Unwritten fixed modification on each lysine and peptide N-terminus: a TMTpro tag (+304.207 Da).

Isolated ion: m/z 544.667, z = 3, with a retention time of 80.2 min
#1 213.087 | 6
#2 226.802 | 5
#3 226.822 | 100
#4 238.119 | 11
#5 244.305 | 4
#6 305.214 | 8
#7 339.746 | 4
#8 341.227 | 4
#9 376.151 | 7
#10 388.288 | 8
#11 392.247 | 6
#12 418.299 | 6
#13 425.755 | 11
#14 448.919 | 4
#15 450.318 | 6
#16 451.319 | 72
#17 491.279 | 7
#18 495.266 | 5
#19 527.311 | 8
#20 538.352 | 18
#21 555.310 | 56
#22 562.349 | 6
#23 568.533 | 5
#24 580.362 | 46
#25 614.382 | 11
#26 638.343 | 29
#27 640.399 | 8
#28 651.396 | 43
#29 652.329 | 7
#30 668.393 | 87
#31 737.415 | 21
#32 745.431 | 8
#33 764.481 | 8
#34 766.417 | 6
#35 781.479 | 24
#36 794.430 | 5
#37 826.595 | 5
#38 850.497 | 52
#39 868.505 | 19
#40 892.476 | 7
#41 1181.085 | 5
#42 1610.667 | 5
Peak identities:
305.214: tag ion
392.247: b1
451.319: y1
527.311: a2
555.310: b2
562.349: y2-H2O
580.362: y2
640.399: a3
651.396: y3
668.393: b3
764.481: y4
781.479: b4
850.497: b5-H2O
868.505: b5
Candidate peptides:
* SYILSLAEK (99%)
Modified residues: only the fixed ones
Molecular formula: C63[13C]14H128N12[15N]4O21
Matched intensity: 58%
Cleavages seen: 8 of 8
Protein: UTP--glucose-1-phosphate uridylyltransferase (galF, Q6MGZ2)
Organism: Bdellovibrio bacteriovorus
Neutral mass: 1630.979 Da
Order taken from the database: none

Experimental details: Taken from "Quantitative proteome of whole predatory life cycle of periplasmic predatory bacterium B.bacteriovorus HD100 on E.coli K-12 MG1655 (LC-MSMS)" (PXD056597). Origin (species): Bdellovibrio bacteriovorus HD100. Sample details: strain: HD100 and K-12 MG1655; material: cell pellet; genotype: wild type; medium: Ca/HEPES buffer. The proteins were cleaved with trypsin. MS used: Orbitrap Fusion Lumos.